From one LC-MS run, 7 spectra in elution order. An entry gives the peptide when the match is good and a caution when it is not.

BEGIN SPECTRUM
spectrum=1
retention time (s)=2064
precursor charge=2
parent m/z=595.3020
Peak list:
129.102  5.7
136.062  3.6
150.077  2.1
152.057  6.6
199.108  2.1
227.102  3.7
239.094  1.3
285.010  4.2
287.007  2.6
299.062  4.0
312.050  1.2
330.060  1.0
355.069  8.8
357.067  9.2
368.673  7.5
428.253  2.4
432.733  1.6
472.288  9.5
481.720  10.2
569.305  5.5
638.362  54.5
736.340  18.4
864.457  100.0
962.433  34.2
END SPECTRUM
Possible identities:
#1 KVPEPS(ph)PVTR (strong, 90%)
Residues whose order the peaks leave open: K1-V2, P3-E4, P5-S6, P7-R10
Annotation: 472.288 y4, 736.340 y6 +PS(ph), 368.673 y6²⁺, 962.433 y8 +PE, 481.720 y8²⁺, 638.362 y6-H3PO4, 864.457 y8-H3PO4, 432.733 y8-H3PO4²⁺, 199.108 int(PE-CO), 227.102 int(PE)

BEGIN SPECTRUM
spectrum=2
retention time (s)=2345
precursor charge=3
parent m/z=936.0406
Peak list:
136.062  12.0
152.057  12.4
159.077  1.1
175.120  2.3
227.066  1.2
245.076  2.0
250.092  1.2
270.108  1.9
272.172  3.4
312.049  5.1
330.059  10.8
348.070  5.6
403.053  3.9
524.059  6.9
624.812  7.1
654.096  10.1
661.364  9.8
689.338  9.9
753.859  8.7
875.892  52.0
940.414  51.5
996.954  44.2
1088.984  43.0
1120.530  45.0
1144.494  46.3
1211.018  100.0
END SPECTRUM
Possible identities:
#1 ASEDES(ph)DLEDEEEKSQEDTEQKR (very strong, 98%)
Residues whose order the peaks leave open: A1-S2, E3-D7, D10-E11, S15-D18, T19-K22
Annotation: 175.120 y1 +R, 661.364 y5, 1120.530 y9, 624.812 y10²⁺ +K, 689.338 y11²⁺ +E, 753.859 y12²⁺ +E, 875.892 y14²⁺ +DE, 940.414 y15²⁺ +E, 996.954 y16²⁺ +L, 159.077 b2 +AS, 1088.984 y18-H3PO4²⁺, 1211.018 y20-H3PO4²⁺, 270.108 b3-H2O, 227.066 int(ED-H2O), 245.076 int(ED)

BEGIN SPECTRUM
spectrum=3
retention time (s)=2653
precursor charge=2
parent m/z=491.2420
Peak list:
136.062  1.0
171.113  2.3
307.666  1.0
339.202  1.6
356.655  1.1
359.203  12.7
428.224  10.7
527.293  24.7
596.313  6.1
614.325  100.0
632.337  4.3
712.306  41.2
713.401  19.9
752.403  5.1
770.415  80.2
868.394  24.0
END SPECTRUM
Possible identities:
#1 LGVSVS(ph)PSR (very strong, 98%)
Residues whose order the peaks leave open: S4-S6, P7-R9
Annotation: 359.203 y3 +PSR, 712.306 y6 +SVS(ph), 356.655 y6²⁺, 868.394 y8 +GV, 171.113 b2 +LG, 428.224 y4-H3PO4, 527.293 y5-H3PO4, 614.325 y6-H3PO4, 307.666 y6-H3PO4²⁺, 713.401 y7-H3PO4, 770.415 y8-H3PO4, 339.202 b4-H2O

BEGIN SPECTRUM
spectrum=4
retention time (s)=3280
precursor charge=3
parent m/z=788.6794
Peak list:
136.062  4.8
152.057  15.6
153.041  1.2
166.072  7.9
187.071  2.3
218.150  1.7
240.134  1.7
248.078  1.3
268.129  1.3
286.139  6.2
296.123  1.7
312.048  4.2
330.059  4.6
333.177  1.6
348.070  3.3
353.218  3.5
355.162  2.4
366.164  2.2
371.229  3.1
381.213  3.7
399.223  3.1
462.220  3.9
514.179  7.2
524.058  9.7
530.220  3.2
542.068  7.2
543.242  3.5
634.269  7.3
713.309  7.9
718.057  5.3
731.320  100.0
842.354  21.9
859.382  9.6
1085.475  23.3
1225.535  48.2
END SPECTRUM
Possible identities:
#1 EGVILTNENAAS(ph)PEQPGDEDAK (strong, 95%)
Residues whose order the peaks leave open: E1-G2, L5-S12, P13-E14, G17-D18, A21-K22
Annotation: 218.150 y2 +AK, 333.177 y3 +D, 462.220 y4 +E, 634.269 y6 +GD, 731.320 y7 +P, 366.164 y7²⁺, 859.382 y8 +Q, 1085.475 y10 +PE, 543.242 y10²⁺, 187.071 b2 +EG, 286.139 b3 +V, 399.223 b4 +I, 713.309 y7-H2O, 842.354 y8-NH3, 1225.535 y12-H3PO4, 268.129 b3-H2O, 381.213 b4-H2O, 371.229 a4, 355.162 int(PEQ), 514.179 int(PGDED)

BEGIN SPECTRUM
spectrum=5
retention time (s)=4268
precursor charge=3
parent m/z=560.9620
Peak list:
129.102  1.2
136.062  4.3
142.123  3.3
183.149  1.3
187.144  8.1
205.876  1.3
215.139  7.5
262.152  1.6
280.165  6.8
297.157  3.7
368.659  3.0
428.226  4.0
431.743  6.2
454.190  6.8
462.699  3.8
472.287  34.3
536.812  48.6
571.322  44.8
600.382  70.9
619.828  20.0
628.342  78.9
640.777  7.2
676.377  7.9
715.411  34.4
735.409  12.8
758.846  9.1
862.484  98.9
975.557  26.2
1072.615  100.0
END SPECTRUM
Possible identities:
#1 LTLNS(ph)PIFDKPLSR (very strong, 99%)
Residues whose order the peaks leave open: L1-T2, L3-S5, P11-L12, S13-R14
Annotation: 262.152 y2 +SR, 472.287 y4 +PL, 600.382 y5 +K, 715.411 y6 +D, 862.484 y7 +F, 431.743 y7²⁺, 975.557 y8 +I, 1072.615 y9 +P, 536.812 y9²⁺, 215.139 b2 +LT, 571.322 y10-H3PO4²⁺, 628.342 y11-H3PO4²⁺, 735.409 y13-H3PO4²⁺, 187.144 a2

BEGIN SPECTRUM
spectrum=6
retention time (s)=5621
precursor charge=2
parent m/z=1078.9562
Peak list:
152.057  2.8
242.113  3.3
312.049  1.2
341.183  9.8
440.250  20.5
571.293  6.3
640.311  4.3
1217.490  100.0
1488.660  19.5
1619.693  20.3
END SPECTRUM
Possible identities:
#1 (ac)-AQVVMSALPAEDEES(ph)SESR (very weak, 30%)
#2 (ac)-AQVVMSALPAEDEESS(ph)ESR (very weak, 30%)
#3 (ac)-AQVVMSALPAEDEESSES(ph)R (very weak, 30%)
Positional isomers that this scan does not fully resolve.
Annotation (top candidate): 242.113 b2 +(ac)-AQ, 341.183 b3 +V, 440.250 b4 +V, 571.293 b5 +M, 1217.490 y11-H3PO4, 1488.660 y14-H3PO4, 1619.693 y15-H3PO4, 640.311 b6-H2O

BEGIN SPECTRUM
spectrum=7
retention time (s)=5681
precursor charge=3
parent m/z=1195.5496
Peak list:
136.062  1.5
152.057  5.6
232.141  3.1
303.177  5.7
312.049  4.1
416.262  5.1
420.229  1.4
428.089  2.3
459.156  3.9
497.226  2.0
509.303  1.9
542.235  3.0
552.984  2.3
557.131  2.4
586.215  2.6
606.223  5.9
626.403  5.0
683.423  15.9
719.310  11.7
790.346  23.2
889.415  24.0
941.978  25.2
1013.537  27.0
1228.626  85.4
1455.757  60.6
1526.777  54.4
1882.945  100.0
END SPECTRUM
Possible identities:
#1 S(ph)MEEFLAVQGSSQDLPMQANLSQSNEGPLLAGR (very strong, 99%)
Residues whose order the peaks leave open: S1-E3, F5-L15, P16-A19, N20-L21, S22-Q23, S24-E26, P28-L29, G32-R33
Annotation: 232.141 y2 +GR, 303.177 y3 +A, 416.262 y4 +L, 626.403 y6 +PL, 683.423 y7 +G, 1013.537 y10 +SNE, 1228.626 y12 +SQ, 1455.757 y14 +NL, 1882.945 y18, 941.978 y18²⁺, 428.089 b3 +S(ph)ME, 557.131 b4 +E, 459.156 b4-H3PO4, 606.223 b5-H3PO4, 719.310 b6-H3PO4, 790.346 b7-H3PO4, 889.415 b8-H3PO4

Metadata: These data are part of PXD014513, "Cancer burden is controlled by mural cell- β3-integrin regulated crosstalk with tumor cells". Sample organism: Mus musculus. The peptides result from digestion with trypsin. Instrument for these spectra: Q Exactive Plus.